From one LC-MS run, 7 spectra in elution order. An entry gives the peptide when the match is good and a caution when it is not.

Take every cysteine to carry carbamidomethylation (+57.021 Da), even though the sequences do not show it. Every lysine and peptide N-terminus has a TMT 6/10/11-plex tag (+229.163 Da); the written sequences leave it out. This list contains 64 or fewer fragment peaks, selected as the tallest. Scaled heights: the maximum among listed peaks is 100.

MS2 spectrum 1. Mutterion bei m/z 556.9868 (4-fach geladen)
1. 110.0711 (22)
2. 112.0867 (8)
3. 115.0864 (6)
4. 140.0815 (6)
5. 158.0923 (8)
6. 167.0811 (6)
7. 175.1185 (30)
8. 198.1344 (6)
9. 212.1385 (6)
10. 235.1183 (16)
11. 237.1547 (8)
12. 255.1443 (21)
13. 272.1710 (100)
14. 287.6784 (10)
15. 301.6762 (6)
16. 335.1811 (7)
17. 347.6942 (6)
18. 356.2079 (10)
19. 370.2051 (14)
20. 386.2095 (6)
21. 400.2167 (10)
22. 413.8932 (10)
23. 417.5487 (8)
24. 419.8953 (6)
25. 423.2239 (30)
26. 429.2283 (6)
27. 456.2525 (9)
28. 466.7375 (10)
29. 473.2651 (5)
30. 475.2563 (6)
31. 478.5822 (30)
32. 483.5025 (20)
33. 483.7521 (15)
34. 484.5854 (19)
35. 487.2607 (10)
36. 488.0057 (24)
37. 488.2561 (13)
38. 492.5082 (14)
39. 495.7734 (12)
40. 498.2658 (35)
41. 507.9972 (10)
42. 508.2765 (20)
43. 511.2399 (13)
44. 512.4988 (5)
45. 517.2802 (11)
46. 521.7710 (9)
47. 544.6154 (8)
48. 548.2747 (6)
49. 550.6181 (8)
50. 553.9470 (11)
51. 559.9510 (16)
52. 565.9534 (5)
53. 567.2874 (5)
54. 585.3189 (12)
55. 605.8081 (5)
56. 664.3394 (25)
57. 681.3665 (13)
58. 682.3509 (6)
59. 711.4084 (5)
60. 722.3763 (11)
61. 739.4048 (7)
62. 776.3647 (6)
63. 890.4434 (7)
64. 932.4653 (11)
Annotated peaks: 110.0711 = immonium H, 112.0867 = immonium R-NH3, 158.0923 = y1-NH3, 175.1185 = y1, 237.1547 = b2²⁺, 255.1443 = y2-NH3, 272.1710 = y2, 301.6762 = b3²⁺, 370.2051 = b4²⁺, 487.2607 = b6²⁺, 498.2658 = y4, 521.7710 = b7-H3PO4²⁺, 567.2874 = y5-H3PO4, 585.3189 = b3-NH3, 664.3394 = y6-H3PO4, 711.4084 = a4, 722.3763 = b4-NH3, 739.4048 = b4
Sequences that fit:
1. SREHPHS(+79.97)RS(+79.97)PS(+79.97)PEPR (prob. 98%)
Intensity explained: 41% | Cleavages seen: 7 of 14 | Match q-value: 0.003 | Organism: Homo sapiens | Observed mass: 2223.918 Da

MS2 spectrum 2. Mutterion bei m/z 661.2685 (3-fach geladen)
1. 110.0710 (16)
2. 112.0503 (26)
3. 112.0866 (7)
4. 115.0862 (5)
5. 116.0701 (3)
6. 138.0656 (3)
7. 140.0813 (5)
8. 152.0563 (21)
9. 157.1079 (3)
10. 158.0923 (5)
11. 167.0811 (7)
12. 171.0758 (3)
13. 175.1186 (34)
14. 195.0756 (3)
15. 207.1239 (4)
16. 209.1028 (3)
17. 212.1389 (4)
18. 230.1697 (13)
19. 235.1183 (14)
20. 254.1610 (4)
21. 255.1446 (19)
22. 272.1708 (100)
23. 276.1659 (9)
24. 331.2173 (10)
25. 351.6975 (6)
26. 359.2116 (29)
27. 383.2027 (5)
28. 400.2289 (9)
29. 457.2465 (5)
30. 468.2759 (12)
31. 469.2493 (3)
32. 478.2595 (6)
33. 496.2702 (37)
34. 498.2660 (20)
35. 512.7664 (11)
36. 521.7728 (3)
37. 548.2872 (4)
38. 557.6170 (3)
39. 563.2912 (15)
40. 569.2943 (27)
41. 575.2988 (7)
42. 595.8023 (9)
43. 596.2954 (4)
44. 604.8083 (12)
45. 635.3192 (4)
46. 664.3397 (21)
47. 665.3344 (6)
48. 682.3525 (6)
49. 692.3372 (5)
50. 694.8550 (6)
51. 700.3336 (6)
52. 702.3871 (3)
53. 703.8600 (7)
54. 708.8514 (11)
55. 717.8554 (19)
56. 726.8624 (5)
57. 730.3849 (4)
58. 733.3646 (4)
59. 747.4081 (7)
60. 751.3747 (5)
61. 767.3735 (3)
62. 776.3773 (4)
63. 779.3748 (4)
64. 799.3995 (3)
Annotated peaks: 110.0710 = immonium H, 112.0866 = immonium R-NH3, 157.1079 = y1-H2O, 158.0923 = y1-NH3, 175.1186 = y1, 207.1239 = HP-CO internal, 230.1697 = tag ion, 235.1183 = HP internal, 254.1610 = y2-H2O, 255.1446 = y2-NH3, 272.1708 = y2, 331.2173 = a1, 359.2116 = b1, 383.2027 = y3-H2O, 468.2759 = a2, 478.2595 = b2-H2O, 496.2702 = b2, 498.2660 = y4, 664.3397 = y6-H3PO4, 702.3871 = a4, 730.3849 = b4, 799.3995 = b5-H3PO4
Sequences that fit:
1. EHPHS(+79.97)RS(+79.97)PS(+79.97)PEPR (prob. 95%)
Intensity explained: 54% | Cleavages seen: 6 of 12 | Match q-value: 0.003 | Organism: Homo sapiens | Observed mass: 1980.784 Da

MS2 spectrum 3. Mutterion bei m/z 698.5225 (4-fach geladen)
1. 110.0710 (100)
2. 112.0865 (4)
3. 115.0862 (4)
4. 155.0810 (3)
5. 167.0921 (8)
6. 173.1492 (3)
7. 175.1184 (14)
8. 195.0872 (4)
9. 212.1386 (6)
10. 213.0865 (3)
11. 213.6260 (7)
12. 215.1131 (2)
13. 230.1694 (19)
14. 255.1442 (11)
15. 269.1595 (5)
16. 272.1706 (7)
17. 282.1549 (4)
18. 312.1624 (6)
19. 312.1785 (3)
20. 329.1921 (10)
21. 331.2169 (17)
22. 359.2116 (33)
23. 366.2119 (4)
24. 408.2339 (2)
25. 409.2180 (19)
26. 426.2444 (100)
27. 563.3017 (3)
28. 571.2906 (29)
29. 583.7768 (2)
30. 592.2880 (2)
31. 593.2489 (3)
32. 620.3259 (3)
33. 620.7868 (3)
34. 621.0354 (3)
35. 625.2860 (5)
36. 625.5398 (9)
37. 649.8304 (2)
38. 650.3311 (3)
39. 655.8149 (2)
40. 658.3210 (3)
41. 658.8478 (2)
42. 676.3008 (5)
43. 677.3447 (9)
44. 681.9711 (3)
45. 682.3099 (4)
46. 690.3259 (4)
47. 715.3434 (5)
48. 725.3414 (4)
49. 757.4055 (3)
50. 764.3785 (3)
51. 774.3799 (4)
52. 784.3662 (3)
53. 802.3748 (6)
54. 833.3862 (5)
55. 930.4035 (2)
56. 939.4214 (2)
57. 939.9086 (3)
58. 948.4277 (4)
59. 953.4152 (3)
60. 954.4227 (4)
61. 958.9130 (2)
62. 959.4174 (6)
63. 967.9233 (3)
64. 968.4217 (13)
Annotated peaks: 110.0710 = immonium H, 112.0865 = immonium R-NH3, 155.0810 = PG internal, 167.0921 = GH-CO internal, 175.1184 = y1, 195.0872 = GH internal, 213.0865 = PD internal, 213.6260 = y4²⁺, 230.1694 = tag ion, 255.1442 = y2-NH3, 272.1706 = y2, 282.1549 = y5²⁺, 312.1624 = y3-NH3, 329.1921 = y3, 331.2169 = a1, 359.2116 = b1, 408.2339 = y4-H2O, 409.2180 = y4-NH3, 426.2444 = y4, 563.3017 = y5, 571.2906 = b3, 620.3259 = y6, 655.8149 = b10²⁺, 658.3210 = b4, 677.3447 = y7, 690.3259 = b11-H3PO4²⁺, 715.3434 = b5, 764.3785 = y8, 774.3799 = a6, 784.3662 = b6-H2O, 802.3748 = b6, 948.4277 = y10-H3PO4
Sequences that fit:
1. EPDSGSHSRQS(+79.97)S(+79.97)TDS(+79.97)SGGHPGPR (prob. 35%)
2. EPDSGSHSRQS(+79.97)ST(+79.97)DS(+79.97)SGGHPGPR (prob. 30%)
3. EPDSGSHS(+79.97)RQSST(+79.97)DS(+79.97)SGGHPGPR (prob. 10%)
4. EPDSGSHSRQSS(+79.97)T(+79.97)DS(+79.97)SGGHPGPR (prob. 5%)
The peaks do not settle the modification site.
Observed mass: 2790.061 Da

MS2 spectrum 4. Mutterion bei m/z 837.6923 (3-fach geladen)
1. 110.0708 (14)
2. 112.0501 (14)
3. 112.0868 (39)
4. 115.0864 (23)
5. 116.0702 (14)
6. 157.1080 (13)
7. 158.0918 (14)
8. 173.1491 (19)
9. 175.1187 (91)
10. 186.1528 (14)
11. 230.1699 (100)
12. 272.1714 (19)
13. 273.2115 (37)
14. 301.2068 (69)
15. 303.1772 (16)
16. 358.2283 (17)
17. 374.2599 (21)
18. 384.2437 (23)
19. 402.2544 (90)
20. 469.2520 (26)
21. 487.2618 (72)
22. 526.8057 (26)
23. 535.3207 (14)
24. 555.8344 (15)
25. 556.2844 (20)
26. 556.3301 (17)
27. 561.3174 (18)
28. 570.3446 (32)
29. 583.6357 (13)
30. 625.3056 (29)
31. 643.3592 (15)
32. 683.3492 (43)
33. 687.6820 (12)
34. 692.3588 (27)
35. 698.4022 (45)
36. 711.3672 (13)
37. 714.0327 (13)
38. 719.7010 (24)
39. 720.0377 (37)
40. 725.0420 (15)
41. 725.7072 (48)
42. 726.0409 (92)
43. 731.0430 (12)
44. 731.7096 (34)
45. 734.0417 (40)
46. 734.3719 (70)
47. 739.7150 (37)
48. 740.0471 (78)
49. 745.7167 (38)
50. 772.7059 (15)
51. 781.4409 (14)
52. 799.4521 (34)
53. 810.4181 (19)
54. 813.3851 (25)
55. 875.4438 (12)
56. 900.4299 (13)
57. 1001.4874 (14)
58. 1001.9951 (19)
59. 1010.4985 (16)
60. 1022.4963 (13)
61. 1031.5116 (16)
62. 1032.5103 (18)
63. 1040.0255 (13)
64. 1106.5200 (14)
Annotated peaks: 112.0868 = immonium R-NH3, 157.1080 = y1-H2O, 158.0918 = y1-NH3, 175.1187 = y1, 230.1699 = tag ion, 273.2115 = a1, 301.2068 = b1, 303.1772 = y2, 374.2599 = a2, 384.2437 = b2-H2O, 402.2544 = b2, 469.2520 = y4-H2O, 487.2618 = y4, 526.8057 = b8²⁺, 556.2844 = y5-H3PO4, 561.3174 = b9-H3PO4²⁺, 570.3446 = b4, 683.3492 = b11-H3PO4²⁺, 698.4022 = b5, 781.4409 = b6-H2O, 799.4521 = b6
Sequences that fit:
1. ATPAQTPRS(+79.97)EDARS(+79.97)S(+79.97)PSQR (prob. 90%)
Intensity explained: 45% | Cleavages seen: 9 of 18 | Organism: Homo sapiens | Observed mass: 2510.055 Da

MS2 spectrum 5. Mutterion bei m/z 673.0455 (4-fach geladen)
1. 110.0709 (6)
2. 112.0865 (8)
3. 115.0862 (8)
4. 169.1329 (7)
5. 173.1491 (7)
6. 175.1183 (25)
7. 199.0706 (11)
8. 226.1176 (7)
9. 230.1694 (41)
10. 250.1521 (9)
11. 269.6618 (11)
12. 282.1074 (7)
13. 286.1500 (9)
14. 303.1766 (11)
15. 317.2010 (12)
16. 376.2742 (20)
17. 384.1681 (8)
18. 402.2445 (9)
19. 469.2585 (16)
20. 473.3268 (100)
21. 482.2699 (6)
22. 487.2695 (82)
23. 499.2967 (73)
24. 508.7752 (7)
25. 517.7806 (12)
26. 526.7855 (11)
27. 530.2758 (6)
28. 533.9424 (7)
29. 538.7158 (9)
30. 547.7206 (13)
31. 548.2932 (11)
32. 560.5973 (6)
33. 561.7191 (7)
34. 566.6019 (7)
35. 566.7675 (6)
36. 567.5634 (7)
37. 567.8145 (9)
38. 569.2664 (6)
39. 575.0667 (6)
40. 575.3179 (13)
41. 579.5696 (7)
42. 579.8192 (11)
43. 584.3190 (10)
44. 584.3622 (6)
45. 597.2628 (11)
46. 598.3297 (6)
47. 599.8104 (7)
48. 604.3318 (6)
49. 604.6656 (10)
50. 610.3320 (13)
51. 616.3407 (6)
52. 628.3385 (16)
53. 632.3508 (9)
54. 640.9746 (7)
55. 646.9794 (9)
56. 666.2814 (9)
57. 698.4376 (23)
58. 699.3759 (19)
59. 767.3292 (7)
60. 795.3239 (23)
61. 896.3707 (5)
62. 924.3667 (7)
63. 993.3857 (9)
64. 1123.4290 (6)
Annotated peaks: 112.0865 = immonium R-NH3, 230.1694 = tag ion, 317.2010 = b1, 376.2742 = y1, 473.3268 = y2, 487.2695 = b3-H3PO4, 566.7675 = b8-H3PO4²⁺, 584.3190 = b4-H3PO4, 584.3622 = y3-NH3, 698.4376 = y4
Sequences that fit:
1. SST(+79.97)PPRQS(+79.97)PSRS(+79.97)SS(+79.97)PQPK (prob. 15%)
2. SST(+79.97)PPRQS(+79.97)PS(+79.97)RSSS(+79.97)PQPK (prob. 15%)
3. SST(+79.97)PPRQS(+79.97)PSRSS(+79.97)S(+79.97)PQPK (prob. 10%)
4. SST(+79.97)PPRQSPSRS(+79.97)S(+79.97)S(+79.97)PQPK (prob. 5%)
The peaks do not settle the modification site.
Observed mass: 2688.153 Da

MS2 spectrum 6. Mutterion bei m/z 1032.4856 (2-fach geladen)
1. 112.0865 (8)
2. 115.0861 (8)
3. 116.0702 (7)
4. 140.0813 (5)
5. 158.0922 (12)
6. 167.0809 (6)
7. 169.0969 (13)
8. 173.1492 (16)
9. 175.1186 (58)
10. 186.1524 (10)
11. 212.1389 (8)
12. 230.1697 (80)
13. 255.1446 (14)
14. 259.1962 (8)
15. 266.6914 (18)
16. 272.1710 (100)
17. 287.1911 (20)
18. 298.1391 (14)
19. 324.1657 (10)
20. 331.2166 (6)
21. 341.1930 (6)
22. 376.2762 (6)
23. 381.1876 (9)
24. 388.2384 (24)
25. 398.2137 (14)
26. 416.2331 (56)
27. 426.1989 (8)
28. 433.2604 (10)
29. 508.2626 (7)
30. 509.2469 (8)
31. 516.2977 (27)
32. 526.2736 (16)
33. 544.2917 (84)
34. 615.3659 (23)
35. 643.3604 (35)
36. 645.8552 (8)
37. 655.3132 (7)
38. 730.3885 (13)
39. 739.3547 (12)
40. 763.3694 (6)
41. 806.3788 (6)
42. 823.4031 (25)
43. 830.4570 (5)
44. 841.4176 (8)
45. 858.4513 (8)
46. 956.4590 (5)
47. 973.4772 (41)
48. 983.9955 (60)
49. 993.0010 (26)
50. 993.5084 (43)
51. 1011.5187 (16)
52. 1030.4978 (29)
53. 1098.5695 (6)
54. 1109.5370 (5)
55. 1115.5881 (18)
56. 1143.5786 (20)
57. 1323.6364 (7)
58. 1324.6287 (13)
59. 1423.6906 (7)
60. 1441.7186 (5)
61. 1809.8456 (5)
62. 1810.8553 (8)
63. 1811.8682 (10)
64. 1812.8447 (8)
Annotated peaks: 112.0865 = immonium R-NH3, 158.0922 = y1-NH3, 169.0969 = PA internal, 175.1186 = y1, 230.1697 = tag ion, 255.1446 = y2-NH3, 259.1962 = a1, 272.1710 = y2, 287.1911 = b1, 298.1391 = PAE internal, 341.1930 = y3-H3PO4, 388.2384 = a2, 398.2137 = y4-H3PO4, 416.2331 = b2, 426.1989 = PAEQ internal, 516.2977 = a3, 544.2917 = b3, 615.3659 = a4, 643.3604 = b4, 655.3132 = y6-H3PO4, 730.3885 = b5, 823.4031 = y8-H3PO4, 830.4570 = a6, 841.4176 = b6-NH3, 858.4513 = b6, 993.5084 = y10-H3PO4
Sequences that fit:
1. GEQVSQNGLPAEQGS(+79.97)PR as its M+1 isotope (prob. 80%)
Observed mass: 2062.957 Da (M+1 peak)

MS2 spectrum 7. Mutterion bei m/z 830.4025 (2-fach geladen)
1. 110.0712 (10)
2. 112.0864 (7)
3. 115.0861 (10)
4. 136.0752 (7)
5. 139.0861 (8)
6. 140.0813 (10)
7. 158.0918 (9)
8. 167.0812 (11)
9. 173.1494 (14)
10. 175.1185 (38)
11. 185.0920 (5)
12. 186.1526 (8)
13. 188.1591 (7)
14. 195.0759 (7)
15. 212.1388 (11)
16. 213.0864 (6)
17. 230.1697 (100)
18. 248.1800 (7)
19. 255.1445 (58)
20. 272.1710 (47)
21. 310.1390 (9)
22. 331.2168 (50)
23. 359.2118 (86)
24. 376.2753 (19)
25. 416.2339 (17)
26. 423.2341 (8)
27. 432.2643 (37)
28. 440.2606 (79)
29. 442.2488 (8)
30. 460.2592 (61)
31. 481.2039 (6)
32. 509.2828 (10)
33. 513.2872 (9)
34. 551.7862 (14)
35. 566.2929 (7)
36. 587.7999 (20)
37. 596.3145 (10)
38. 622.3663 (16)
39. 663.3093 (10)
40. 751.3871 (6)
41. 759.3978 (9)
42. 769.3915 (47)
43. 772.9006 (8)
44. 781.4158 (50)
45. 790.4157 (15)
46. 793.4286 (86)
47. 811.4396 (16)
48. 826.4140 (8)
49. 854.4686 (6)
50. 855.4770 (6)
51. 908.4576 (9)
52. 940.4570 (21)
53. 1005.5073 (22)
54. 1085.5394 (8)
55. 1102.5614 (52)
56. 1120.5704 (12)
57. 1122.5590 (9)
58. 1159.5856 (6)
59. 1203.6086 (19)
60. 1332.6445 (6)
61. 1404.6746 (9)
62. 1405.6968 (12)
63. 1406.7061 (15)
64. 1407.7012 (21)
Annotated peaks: 112.0864 = immonium R-NH3, 158.0918 = y1-NH3, 175.1185 = y1, 185.0920 = PN(+0.98)-CO internal, 213.0864 = PN(+0.98) internal, 230.1697 = tag ion, 255.1445 = y2-NH3, 272.1710 = y2, 310.1390 = PPN(+0.98) internal, 331.2168 = a1, 359.2118 = b1, 423.2341 = y4-NH3, 432.2643 = a2, 440.2606 = y4, 442.2488 = b2-H2O, 460.2592 = b2, 481.2039 = PPN(+0.98)GN internal, 509.2828 = y5-H3PO4, 551.7862 = y11-H3PO4²⁺, 622.3663 = y6-H3PO4, 751.3871 = b5-H2O, 769.3915 = b5, 781.4158 = p-H3PO4²⁺, 793.4286 = y8-H3PO4, 826.4140 = b6, 908.4576 = y9-H3PO4, 940.4570 = b7, 1005.5073 = y10-H3PO4, 1102.5614 = y11-H3PO4, 1122.5590 = b9-H3PO4, 1203.6086 = y12-H3PO4
Sequences that fit:
1. ETPPN(+0.98)GNLS(+79.97)PAPR (prob. 90%)
Intensity explained: 74% | Cleavages seen: 8 of 12 | Organism: Homo sapiens | Observed mass: 1658.790 Da

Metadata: The analysed material came from Homo sapiens. The sample: material: biliary tract cancer cells; strain: KKU-100; time: 15 min; extract: Fe(III)-IMAC phosphopeptide enrichment. Proteins were proteolysed with trypsin. MS/MS acquired on Q Exactive.